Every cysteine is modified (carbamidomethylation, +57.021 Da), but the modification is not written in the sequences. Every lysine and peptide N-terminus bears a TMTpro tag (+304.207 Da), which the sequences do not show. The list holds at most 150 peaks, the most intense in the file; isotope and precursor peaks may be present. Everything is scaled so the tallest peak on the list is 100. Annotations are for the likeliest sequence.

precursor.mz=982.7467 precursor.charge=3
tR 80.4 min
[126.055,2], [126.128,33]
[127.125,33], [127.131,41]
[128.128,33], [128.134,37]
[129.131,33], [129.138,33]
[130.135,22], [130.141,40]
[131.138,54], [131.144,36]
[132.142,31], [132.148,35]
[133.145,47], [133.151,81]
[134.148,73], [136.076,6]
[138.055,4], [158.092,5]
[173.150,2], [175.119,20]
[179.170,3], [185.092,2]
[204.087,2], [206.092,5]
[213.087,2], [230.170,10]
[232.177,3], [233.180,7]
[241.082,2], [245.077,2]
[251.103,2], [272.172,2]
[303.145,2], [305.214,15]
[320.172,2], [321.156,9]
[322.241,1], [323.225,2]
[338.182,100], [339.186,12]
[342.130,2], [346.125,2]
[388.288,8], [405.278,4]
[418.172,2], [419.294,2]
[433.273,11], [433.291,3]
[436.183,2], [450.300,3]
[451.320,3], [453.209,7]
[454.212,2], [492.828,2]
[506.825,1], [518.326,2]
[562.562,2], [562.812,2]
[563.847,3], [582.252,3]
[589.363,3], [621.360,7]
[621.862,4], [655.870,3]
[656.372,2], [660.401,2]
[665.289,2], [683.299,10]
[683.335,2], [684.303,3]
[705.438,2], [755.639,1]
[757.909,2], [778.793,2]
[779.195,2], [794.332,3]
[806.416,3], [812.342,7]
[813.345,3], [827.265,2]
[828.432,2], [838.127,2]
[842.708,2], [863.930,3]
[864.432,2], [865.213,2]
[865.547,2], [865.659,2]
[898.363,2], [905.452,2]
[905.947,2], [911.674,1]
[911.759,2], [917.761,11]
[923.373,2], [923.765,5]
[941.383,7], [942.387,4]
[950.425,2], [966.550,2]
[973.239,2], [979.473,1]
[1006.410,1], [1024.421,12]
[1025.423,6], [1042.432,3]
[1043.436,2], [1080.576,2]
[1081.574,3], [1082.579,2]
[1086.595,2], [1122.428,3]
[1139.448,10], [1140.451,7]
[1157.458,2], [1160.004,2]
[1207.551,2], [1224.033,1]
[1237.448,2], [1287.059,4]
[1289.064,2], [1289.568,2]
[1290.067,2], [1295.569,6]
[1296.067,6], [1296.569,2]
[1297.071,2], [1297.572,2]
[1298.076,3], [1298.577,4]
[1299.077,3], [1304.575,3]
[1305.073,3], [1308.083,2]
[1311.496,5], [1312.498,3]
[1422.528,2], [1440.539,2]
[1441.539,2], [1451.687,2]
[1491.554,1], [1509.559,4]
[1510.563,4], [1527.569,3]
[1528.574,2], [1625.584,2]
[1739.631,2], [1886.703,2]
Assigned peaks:
  126.128 reporter ion
  127.125 reporter ion
  127.131 reporter ion
  128.128 reporter ion
  128.134 reporter ion
  129.131 reporter ion
  129.138 reporter ion
  130.135 reporter ion
  130.141 reporter ion
  131.138 reporter ion
  131.144 reporter ion
  132.142 reporter ion
  132.148 reporter ion
  133.145 reporter ion
  133.151 reporter ion
  134.148 reporter ion
  136.076 imm. Y
  158.092 y1-17
  175.119 y1
  245.077 internal ED
  305.214 whole tag
  320.172 y2-18
  321.156 y2-17
  338.182 y2
  339.186 y2 13C
  346.125 internal TED
  405.278 a1
  433.273 b1
  433.291 b2(2+)
  436.183 y3-17
  453.209 y3
  454.212 y3 13C
  506.825 b3(2+)
  563.847 b4(2+)
  582.252 y4
  621.360 b5(2+)
  621.862 b5(2+) 13C
  655.870 b6-98(2+)
  656.372 b6-98(2+) 13C
  665.289 y5-18
  683.299 y5
  684.303 y5 13C
  794.332 y6-18
  806.416 b9-98(2+)
  812.342 y6
  813.345 y6 13C
  863.930 b10-98(2+)
  864.432 b10-98(2+) 13C
  923.373 y7-18
  941.383 y7
  942.387 y7 13C
  1024.421 y8-98
  1025.423 y8-98 13C
  1139.448 y9-98
  1140.451 y9-98 13C
  1311.496 y11-98
  1312.498 y11-98 13C
  1440.539 y12-98
  1441.539 y12-98 13C
Best hit: QKFNDS(ph)EGDDT(ph)EETEDYR (0.99)
Mods: phosphorylation on S6 and phosphorylation on T11
Calculated mass: 2945.2138 Da
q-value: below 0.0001
From protein: Bcl-2-associated transcription factor 1 (BCLAF1, Q9NYF8)
Protein's organism: Homo sapiens
Precursor neutral mass: 2945.218 Da
Residues whose order the peaks leave open: S6-T11

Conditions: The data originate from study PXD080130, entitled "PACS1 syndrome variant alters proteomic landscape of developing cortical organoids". Taxon: Homo sapiens. The sample: material: cortical organoids. The protease here was trypsin. The fragmentation method was HCD, and the measurements were made on Orbitrap Fusion Lumos.